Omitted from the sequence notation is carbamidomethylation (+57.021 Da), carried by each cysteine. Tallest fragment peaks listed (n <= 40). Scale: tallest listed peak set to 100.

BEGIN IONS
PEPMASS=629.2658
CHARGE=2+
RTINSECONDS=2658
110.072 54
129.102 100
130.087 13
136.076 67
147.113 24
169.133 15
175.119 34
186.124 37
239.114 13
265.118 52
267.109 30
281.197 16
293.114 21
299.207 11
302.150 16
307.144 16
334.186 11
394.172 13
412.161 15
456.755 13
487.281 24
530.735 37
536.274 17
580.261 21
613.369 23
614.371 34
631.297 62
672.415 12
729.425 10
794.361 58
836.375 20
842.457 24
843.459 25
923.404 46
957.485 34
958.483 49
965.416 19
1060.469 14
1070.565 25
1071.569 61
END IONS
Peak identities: 147.11: y1 +K, 307.14: y2 +C, 580.26: y4 +CL, 836.38: y7 +GAQ, 965.42: y8 +E, 293.11: b2 +YE, 129.10: y1-H2O, 130.09: y1-NH3, 265.12: a2, 136.08: Imm-Y
Proposed peptide: YEEGAQCLCK
Posterior probability: 99%
Calculated mass: 1256.5166 Da; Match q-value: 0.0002; From protein: Gamma-soluble NSF attachment protein (DPMN_174088, A0A9D4II96); Order not fixed by the main ion series: Y1-E2, G4-Q6, C7-L8

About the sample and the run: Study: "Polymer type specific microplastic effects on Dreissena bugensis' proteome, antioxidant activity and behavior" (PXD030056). Sampled organism(s): Dreissena rostriformis bugensis. The protease here was trypsin. MS instrument: Q Exactive HF-X.